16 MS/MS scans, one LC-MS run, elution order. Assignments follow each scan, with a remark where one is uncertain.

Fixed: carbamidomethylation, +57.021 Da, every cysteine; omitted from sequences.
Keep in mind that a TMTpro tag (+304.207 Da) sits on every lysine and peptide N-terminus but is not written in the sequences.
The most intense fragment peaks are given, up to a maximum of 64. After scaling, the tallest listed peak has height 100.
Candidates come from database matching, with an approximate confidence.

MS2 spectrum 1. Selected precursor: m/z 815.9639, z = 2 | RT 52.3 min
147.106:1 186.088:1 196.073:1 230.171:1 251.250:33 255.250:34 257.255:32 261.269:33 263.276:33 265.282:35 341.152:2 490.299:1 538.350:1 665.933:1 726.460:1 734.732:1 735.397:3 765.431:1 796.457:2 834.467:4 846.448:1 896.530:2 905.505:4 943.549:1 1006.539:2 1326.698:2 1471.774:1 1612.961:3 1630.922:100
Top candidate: GAGSSAVATSSK
Match probability: 90%
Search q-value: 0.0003
Residues whose order the peaks leave open: G1-G3, S4-A6, S11-K12
What each peak is: 490.299 b_3, 538.350 y_2, 735.397 b_6, 834.467 b_7, 896.530 y_6, 905.505 b_8, 1006.539 b_9, 1630.922 prec

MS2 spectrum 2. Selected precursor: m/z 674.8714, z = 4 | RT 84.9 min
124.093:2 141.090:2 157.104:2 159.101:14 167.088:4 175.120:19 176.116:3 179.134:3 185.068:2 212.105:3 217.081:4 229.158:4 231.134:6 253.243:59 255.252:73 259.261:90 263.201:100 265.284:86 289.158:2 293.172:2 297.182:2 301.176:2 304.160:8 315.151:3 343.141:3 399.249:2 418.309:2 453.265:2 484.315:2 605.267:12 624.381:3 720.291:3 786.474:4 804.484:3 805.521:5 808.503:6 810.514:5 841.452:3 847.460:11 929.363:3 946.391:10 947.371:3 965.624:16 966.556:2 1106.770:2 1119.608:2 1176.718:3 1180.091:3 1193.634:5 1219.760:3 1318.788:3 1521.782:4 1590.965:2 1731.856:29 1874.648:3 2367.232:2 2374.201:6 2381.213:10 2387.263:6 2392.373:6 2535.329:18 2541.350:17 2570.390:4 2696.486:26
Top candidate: IKDPNAAKPEDWDER
Match probability: 90%
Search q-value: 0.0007
Residues whose order the peaks leave open: I1-D3, P4-N5, P9-E10, W12-D13
What each peak is: 175.120 y_1, 304.160 y_2, 605.267 y_4, 624.381 b_6++, 720.291 y_5, 841.452 b_14+++, 929.363 y_7-NH3, 946.391 y_7, 965.624 b_3, 1176.718 b_5, 1318.788 b_7, 1731.856 y_12, 2696.486 prec

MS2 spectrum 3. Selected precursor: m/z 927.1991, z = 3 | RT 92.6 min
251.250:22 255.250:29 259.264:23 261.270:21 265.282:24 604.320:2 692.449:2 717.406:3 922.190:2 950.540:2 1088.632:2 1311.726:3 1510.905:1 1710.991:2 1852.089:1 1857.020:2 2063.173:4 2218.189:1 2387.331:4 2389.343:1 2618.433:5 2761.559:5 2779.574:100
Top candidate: SPDLPNAAQAQKEEQLK
Match probability: 90%
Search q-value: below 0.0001
Residues whose order the peaks leave open: S1-D3, P5-N6, A7-A10, Q11-K12, Q15-K17
What each peak is: 604.320 b_3, 692.449 y_3, 717.406 b_4, 950.540 y_5, 1088.632 y_14++, 1510.905 y_7, 1852.089 y_11, 2063.173 y_13, 2779.574 prec

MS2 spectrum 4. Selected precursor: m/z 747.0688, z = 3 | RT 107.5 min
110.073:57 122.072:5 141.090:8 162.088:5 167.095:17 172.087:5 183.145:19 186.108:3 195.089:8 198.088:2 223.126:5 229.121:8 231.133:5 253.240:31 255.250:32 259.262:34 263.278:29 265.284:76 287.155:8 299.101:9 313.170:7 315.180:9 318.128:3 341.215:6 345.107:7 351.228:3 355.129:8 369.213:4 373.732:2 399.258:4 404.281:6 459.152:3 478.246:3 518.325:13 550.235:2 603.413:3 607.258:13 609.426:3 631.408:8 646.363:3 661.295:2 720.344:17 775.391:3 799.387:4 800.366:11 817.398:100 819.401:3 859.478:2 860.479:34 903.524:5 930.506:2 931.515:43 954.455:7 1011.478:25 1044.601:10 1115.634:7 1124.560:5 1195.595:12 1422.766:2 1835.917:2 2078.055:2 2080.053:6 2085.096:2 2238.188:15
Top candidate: VNIDGGAIALGHPLGASGCR
Match probability: 99%
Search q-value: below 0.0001
Residues whose order the peaks leave open: D4-G6, A16-R20
What each peak is: 110.073 imm(H), 195.089 internal GH, 404.281 b_1, 518.325 b_2, 550.235 y_5, 603.413 a_3, 607.258 y_6, 631.408 b_3, 720.344 y_7, 799.387 y_8-H2O, 800.366 y_8-NH3, 817.398 y_8, 860.479 b_6, 903.524 a_7, 931.515 b_7, 954.455 y_9, 1011.478 y_10, 1044.601 b_8, 1115.634 b_9, 1124.560 y_11, 1195.595 y_12, 1835.917 y_19

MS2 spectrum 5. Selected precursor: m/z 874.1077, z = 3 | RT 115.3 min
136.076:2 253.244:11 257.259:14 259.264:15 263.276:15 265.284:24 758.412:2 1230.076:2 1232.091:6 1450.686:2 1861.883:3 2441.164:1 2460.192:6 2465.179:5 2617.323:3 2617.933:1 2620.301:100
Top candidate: SSSYCEYLRPSIDCFK
Match probability: 60%
What each peak is: 136.076 imm(Y), 758.412 y_3, 1450.686 b_9, 2620.301 prec

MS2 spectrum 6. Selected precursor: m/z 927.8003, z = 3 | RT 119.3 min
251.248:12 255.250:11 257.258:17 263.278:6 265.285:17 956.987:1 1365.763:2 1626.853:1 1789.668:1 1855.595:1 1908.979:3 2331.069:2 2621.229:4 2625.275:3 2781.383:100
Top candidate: YTMGDAPDFDRSQWLNEK
Match probability: 60%
What each peak is: 1626.853 y_10, 2331.069 b_17, 2781.383 prec

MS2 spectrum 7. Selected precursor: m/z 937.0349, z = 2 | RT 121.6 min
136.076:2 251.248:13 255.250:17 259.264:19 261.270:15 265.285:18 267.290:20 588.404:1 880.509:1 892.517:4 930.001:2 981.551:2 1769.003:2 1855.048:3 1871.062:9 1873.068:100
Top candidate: VALYETPTGWK
Match probability: 90%
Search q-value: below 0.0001
Residues whose order the peaks leave open: V1-L3, Y4-E5, P7-K11
What each peak is: 136.076 imm(Y), 588.404 b_3, 880.509 b_5, 892.517 y_5, 981.551 b_6, 1873.068 prec

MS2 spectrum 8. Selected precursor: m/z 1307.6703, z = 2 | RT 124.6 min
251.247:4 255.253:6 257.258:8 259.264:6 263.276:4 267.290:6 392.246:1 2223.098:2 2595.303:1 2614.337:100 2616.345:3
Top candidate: SPPTVLVICGPGNNGGDGLVCAR
Match probability: 60%
What each peak is: 392.246 b_1, 2223.098 y_22, 2614.337 prec

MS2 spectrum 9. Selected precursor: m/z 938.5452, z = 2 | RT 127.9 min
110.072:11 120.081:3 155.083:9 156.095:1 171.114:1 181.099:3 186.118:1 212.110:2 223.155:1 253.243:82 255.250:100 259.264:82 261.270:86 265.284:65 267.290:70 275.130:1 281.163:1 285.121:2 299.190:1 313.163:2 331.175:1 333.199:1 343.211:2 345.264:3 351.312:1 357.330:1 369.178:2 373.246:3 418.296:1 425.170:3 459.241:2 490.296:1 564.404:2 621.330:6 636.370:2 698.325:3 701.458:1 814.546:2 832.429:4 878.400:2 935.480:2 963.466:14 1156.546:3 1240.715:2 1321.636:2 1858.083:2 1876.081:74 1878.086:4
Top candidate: ISMPDVDLHIK
Match probability: 45%
Alternative assignments: ISMPDVDLHLK [45%]
What each peak is for the leading candidate: 110.072 imm(H), 418.296 b_1, 564.404 y_2, 636.370 b_3, 701.458 y_3, 814.546 y_4, 1240.715 y_8, 1876.081 prec

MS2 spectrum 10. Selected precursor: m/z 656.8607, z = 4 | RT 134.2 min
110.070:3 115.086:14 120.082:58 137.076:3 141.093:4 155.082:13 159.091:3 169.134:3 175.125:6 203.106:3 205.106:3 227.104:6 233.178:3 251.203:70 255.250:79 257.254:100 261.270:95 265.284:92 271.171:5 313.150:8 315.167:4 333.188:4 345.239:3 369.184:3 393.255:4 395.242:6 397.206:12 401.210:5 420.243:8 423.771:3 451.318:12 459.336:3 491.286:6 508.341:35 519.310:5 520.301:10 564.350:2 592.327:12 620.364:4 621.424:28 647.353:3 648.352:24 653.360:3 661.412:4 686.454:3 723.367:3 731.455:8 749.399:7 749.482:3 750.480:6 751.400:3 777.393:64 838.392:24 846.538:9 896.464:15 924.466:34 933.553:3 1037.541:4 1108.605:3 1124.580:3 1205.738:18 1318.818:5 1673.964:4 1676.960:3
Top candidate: ADTMDLPEELPGVKPFTR
Match probability: 90%
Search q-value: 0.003
Residues whose order the peaks leave open: A1-D2, P7-E9, P11-R18
What each peak is: 120.082 imm(F), 491.286 b_2, 592.327 b_3, 723.367 b_4, 838.392 b_5, 1205.738 y_8, 1318.818 y_9, 1673.964 y_12
Another precursor seems to contribute: DVEEFLSPQLGK (3+, m/z 657.37): 451.318 y_1, 508.341 y_2, 519.310 b_2, 621.424 y_3, 648.352 b_3, 749.482 y_4, 777.393 b_4, 846.538 y_5, 924.466 b_5, 1124.580 b_7

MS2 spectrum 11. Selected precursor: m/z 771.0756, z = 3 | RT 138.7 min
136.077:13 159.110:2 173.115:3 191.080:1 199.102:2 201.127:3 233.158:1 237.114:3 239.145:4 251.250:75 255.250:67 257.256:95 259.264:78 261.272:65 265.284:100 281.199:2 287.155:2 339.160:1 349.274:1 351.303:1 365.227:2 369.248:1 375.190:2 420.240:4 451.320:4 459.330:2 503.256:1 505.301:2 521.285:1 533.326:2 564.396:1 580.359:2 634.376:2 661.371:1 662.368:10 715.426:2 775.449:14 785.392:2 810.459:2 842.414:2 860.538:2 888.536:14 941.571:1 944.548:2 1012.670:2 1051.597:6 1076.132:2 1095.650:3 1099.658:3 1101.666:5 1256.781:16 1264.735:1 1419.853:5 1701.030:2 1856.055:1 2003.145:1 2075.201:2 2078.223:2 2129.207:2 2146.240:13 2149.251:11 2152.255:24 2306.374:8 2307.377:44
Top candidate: TDYTGPESYVAQMIK
Match probability: 90%
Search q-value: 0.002
Residues whose order the peaks leave open: T1-D2, Y3-T4, P6-M13
What each peak is: 136.077 imm(Y), 451.320 y_1, 521.285 b_2, 564.396 y_2, 785.392 b_4, 842.414 b_5

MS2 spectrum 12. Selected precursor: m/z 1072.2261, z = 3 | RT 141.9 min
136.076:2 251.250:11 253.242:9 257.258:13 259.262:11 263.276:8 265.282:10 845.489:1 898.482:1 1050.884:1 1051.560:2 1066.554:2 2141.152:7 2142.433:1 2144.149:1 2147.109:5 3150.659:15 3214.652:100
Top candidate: TDITYPAGFM(ox)DVISIDKTGENFR
Match probability: 60%
What each peak is: 136.076 imm(Y), 898.482 b_5, 1066.554 b_7, 3214.652 prec

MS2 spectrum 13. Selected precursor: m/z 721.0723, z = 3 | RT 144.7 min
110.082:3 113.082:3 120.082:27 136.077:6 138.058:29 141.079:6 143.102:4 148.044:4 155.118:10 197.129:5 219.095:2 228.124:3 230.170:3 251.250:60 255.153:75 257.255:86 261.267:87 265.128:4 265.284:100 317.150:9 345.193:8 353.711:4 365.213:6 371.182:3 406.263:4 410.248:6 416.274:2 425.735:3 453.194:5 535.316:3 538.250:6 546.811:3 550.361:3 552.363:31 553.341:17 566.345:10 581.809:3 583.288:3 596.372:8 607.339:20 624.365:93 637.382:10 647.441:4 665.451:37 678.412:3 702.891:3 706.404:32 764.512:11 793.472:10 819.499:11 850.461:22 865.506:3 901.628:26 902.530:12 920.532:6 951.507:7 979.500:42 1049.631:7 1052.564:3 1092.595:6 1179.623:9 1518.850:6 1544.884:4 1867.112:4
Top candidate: TFAPEEISAM(ox)VLTK
Match probability: 99%
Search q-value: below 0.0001
Residues whose order the peaks leave open: P4-E5, A9-M10, T13-K14
What each peak is: 120.082 imm(F), 406.263 b_1, 535.316 y_7++, 552.363 y_2, 553.341 b_2, 596.372 a_3, 624.365 b_3, 647.441 y_3-H2O, 665.451 y_3, 764.512 y_4, 850.461 b_5, 951.507 a_6, 979.500 b_6, 1092.595 b_7, 1179.623 b_8, 1544.884 y_12-CH4SO
Another precursor seems to contribute: SGSAVITFVEAGVADK (3+, m/z 720.41): 566.345 y_2, 607.339 b_4, 637.382 y_3, 706.404 b_5, 793.472 y_5, 920.532 b_7

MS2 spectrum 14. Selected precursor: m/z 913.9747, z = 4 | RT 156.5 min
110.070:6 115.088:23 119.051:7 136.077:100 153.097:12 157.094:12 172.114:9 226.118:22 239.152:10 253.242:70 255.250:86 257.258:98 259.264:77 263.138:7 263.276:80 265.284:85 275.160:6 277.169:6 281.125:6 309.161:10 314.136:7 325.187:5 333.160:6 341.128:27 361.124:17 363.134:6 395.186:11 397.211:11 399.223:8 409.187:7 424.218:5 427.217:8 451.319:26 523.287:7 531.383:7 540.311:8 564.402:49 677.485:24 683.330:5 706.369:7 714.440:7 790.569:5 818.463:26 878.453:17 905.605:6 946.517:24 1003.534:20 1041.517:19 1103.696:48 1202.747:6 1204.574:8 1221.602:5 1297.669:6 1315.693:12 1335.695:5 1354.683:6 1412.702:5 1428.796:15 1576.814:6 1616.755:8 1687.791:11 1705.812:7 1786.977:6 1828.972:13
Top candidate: LLDGDQGPNTGGM(ox)GAYCPTPQVPTDLLLK
Match probability: 90%
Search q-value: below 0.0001
Residues whose order the peaks leave open: L1-L2, D3-D5, P8-T19, P20-V22, P23-T24
What each peak is: 136.077 imm(Y), 314.136 internal PTD, 325.187 internal PQV, 363.134 internal TGGM(ox), 424.218 internal PTPQ, 427.217 internal PTDL, 451.319 y_1, 523.287 internal PTPQV, 531.383 b_2, 564.402 y_2, 677.485 y_3, 714.440 y_10++, 790.569 y_4, 818.463 b_5, 905.605 y_5, 946.517 b_6, 1003.534 b_7, 1103.696 y_7, 1297.669 b_10-H2O, 1354.683 b_11-H2O, 1412.702 b_12-NH3, 1616.755 b_14-NH3, 1687.791 b_15-NH3

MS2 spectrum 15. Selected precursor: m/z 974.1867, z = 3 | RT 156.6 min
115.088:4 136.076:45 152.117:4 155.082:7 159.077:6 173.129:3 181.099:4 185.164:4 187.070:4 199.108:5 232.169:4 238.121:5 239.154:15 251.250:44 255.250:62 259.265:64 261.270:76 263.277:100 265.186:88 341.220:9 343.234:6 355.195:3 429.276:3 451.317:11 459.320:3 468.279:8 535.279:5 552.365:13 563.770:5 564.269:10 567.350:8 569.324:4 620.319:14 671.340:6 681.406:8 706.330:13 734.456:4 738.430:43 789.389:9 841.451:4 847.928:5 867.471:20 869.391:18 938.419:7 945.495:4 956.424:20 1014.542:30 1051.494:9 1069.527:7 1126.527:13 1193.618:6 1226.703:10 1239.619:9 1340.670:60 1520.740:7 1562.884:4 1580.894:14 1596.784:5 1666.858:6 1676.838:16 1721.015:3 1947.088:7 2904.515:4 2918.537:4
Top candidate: DGNDYSLGLTPTGVLVFEGETK
Match probability: 99%
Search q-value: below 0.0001
Residues whose order the peaks leave open: D1-D4, L7-G8, P11-V14, L15-V16
What each peak is: 136.076 imm(Y), 355.195 internal PTGV, 451.317 y_1, 468.279 internal PTGVL, 552.365 y_2, 567.350 internal PTGVLV, 681.406 y_3, 706.330 b_4, 738.430 y_4, 867.471 y_5, 869.391 b_5, 938.419 b_6-H2O, 956.424 b_6, 1014.542 y_6, 1051.494 b_7-H2O, 1126.527 b_8, 1226.703 y_8, 1239.619 b_9, 1340.670 b_10, 1520.740 b_12-H2O, 1562.884 y_12-H2O, 1580.894 y_12, 1676.838 b_14-H2O, 1947.088 y_16-H2O

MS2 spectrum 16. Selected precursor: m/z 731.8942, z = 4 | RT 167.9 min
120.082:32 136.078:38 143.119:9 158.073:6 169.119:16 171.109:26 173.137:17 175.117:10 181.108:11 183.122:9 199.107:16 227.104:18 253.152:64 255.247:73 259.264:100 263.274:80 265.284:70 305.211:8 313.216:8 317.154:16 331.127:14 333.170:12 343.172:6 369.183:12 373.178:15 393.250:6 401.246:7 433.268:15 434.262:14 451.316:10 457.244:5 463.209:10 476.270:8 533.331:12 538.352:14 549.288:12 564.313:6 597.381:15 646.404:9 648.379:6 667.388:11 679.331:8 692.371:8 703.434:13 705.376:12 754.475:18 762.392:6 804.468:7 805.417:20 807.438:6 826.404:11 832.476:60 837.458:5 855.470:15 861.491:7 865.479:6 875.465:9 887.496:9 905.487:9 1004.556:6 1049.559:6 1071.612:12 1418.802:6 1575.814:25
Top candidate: EDVGTVVGIDLGTTYSCVGVFK
Match probability: 90%
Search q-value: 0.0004
Residues whose order the peaks leave open: V3-G4, T5-V6, G8-V18, G19-F21
What each peak is: 120.082 imm(F), 136.078 imm(Y), 305.211 tag ion, 434.262 b_1, 451.316 y_1, 549.288 b_2, 705.376 b_4, 754.475 y_4, 887.496 b_6-H2O, 905.487 b_6, 1004.556 b_7

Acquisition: Sample organism: Cricetulus griseus. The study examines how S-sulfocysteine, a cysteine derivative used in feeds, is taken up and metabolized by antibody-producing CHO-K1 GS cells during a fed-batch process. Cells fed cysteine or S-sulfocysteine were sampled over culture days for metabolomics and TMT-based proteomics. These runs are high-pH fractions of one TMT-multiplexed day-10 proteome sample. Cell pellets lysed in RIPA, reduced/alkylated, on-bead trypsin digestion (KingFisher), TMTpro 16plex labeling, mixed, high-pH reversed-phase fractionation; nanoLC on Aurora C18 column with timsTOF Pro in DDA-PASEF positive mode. The sample: run type: fraction series; strain: CHO-K1 GS; material: cells; extract: tryptic peptides, high pH reversed-phase fraction; fraction: fraction 3. Proteins were digested with trypsin. Source instrument: timsTOF Pro.